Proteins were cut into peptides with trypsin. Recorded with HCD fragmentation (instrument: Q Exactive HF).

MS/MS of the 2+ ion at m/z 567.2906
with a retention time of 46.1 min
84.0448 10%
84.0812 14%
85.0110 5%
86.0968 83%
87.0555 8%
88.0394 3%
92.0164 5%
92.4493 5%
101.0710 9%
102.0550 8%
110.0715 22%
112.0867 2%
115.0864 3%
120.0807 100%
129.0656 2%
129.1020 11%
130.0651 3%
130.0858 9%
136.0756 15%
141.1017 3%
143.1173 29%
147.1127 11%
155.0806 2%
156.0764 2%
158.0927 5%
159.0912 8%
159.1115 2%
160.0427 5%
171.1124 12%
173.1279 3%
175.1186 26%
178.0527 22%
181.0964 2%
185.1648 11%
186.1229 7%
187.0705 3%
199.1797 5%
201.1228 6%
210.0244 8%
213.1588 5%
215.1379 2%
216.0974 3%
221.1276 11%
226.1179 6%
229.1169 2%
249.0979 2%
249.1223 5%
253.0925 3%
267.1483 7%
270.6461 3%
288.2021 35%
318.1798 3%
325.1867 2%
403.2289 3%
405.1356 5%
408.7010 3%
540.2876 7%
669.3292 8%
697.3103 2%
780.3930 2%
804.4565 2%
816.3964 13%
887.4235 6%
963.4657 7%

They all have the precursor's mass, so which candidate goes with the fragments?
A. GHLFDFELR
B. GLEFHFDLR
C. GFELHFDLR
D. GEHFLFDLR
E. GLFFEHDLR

E; GLFFEHDLR. Ion types: b and y; matched: 2 for A, 5 for B, 3 for C, 4 for D and 11 for E.

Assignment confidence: firm
Annotation:
| m/z | ion |
|---|---|
| 84.0448 | imm. E-18 |
| 86.0968 | imm. L/I |
| 88.0394 | imm. D |
| 102.0550 | imm. E |
| 110.0715 | imm. H |
| 112.0867 | imm. R-17 |
| 120.0807 | imm. F |
| 143.1173 | a2 |
| 158.0927 | y1-17 |
| 171.1124 | b2 |
| 175.1186 | y1 |
| 201.1228 | DL-28 internal |
| 229.1169 | DL internal |
| 253.0925 | HD internal |
| 270.6461 | y4(2+) |
| 288.2021 | y2 |
| 318.1798 | b3 |
| 403.2289 | y3 |
| 408.7010 | y6(2+) |
| 540.2876 | y4 |
| 669.3292 | y5 |
| 816.3964 | y6 |
| 963.4657 | y7 |